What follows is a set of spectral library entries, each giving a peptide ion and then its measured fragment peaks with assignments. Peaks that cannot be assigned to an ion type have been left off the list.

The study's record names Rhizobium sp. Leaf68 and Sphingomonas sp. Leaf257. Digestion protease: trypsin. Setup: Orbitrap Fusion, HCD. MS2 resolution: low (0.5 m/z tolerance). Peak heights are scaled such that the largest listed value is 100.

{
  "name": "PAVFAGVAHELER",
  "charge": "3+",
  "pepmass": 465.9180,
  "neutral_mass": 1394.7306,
  "MZ": [982.57, 981.57, 910.49, 755.39, 754.42, 684.30, 683.41, 650.11, 614.52, 547.38, 546.30, 491.49, 455.78, 427.20, 417.29, 377.74, 342.30, 268.13, 175.11, 169.05, 141.03, 120.15],
  "rel": [22, 29, 26, 41, 84, 26, 56, 20, 20, 20, 42, 90, 49, 15, 29, 23, 45, 18, 42, 100, 70, 52],
  "assignment": ["y9 13C", "y9", "y8", "y6 13C", "y6", "y5 13C", "y5", "y12++", "y11++", "y4 13C", "y4", "y9++", "y8++", "y7++", "y3", "y6++", "y5++", "b3", "y1", "b2", "a2", "F immonium"]
}
Estimated confidence: 99%